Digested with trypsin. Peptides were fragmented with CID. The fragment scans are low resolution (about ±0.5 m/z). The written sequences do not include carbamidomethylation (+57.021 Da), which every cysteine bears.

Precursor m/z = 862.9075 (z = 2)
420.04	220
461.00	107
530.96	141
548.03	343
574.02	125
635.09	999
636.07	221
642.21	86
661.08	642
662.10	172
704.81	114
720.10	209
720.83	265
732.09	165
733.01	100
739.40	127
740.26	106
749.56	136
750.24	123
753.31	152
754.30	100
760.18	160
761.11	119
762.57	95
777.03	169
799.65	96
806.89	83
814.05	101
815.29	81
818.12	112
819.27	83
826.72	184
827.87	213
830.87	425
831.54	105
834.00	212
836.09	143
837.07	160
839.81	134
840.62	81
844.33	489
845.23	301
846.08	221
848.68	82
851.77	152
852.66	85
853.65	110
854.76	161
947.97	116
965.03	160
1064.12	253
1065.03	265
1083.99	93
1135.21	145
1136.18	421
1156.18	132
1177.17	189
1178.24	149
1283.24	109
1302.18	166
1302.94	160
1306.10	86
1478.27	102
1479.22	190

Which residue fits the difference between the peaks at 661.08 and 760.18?
The difference is 99.10, which corresponds to valine (V), residue mass 99.07.

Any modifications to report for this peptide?
Yes. Modification entry: oxidation on M2 and oxidation on M7.

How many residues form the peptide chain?
Number of residues: 15.

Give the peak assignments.
420.04: y4
530.96: y5-NH3
548.03: y5
661.08: y6
662.10: y6 iso1
760.18: y7
834.00: b7-H2O
853.65: precursor-H2O^2
965.03: b8
1064.12: b9
1135.21: y10
1177.17: b10
1178.24: b10 iso1

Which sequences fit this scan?
1. VM[Oxidation]VEDDM[Oxidation]LVIQGESK, 0.99

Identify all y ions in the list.
y4, y5, y6, y7 and y10.

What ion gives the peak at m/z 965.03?
The ion observed at m/z 965.03 is b8. It represents the first 8 residues (VMVEDDML), charge 1+.

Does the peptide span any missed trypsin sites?
Zero.